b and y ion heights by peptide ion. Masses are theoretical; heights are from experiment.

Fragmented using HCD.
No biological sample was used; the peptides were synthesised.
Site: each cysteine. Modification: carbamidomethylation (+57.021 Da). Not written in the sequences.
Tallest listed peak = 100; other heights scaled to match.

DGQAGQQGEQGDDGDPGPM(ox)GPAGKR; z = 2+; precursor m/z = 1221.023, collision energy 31
175.119 (9) [y1]; 301.114 (4) [b3]; 372.151 (7) [b4]
557.231 (8) [b6]; 585.347 (9) [y6]; 685.290 (8) [b7]
742.311 (6) [b8]; 871.354 (9) [b9]; 983.509 (100) [y10]
1070.969 (6) [y22++]; 1155.557 (17) [y12]; 1163.509 (8) [y24++]
1458.536 (14) [b15]

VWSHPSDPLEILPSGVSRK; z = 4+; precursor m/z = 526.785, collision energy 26
147.113 (11) [y1]; 286.155 (8) [b2]; 365.714 (90) [y7++]
405.182 (9) [b7++]; 422.256 (19) [y8++]; 432.594 (15) [y12+++]
453.709 (9) [b8++]; 478.798 (10) [y9++]; 510.246 (13) [b4]
510.251 (13) [b9++]; 532.298 (10) [y15+++]; 543.319 (35) [y10++]
546.336 (8) [y5]; 574.772 (45) [b10++]; 577.984 (6) [y16+++]
606.995 (25) [y17+++]; 631.314 (11) [b11++]; 633.368 (18) [y6]
648.388 (16) [y12++]; 669.022 (37) [y18+++]; 687.856 (29) [b12++]
705.901 (11) [y13++]; 730.421 (100) [y7]; 736.383 (29) [b13++]
797.944 (18) [y15++]; 808.409 (7) [b15++]; 843.505 (3) [y8]
906.410 (8) [b8]; 1019.495 (4) [b9]; 1148.537 (22) [b10]
1261.621 (7) [b11]

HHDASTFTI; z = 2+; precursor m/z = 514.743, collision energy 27
132.102 (36) [y1]; 233.150 (100) [y2]; 275.125 (23) [b2]
325.138 (7) [b6++]; 380.218 (4) [y3]; 398.672 (8) [b7++]
449.196 (46) [b8++]; 461.189 (13) [b4]; 548.221 (14) [b5]
649.269 (47) [b6]; 796.337 (86) [b7]; 897.385 (27) [b8]